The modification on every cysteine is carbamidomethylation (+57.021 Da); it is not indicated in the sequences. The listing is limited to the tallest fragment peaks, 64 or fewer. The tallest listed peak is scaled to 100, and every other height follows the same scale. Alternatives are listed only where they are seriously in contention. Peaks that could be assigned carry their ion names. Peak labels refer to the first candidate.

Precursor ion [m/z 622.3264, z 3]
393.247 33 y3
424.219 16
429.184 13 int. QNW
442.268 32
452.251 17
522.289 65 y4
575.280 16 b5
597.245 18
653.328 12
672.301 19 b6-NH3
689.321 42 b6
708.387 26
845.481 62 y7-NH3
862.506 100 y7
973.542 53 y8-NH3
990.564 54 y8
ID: LFEGQNWQQLVEFVK
Probability correct: 0.90
Modified residues: none
Monoisotopic mass: 1863.9519 Da
Backbone bonds with an ion: 6 of 14

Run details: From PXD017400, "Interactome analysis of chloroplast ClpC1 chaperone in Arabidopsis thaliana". Species of origin: Arabidopsis thaliana. Conditions of this sample: material: rosette leaf, StrepTactin affinity eluate. Protease for the digest: trypsin. The mass spectrometer used for acquisition was Q Exactive.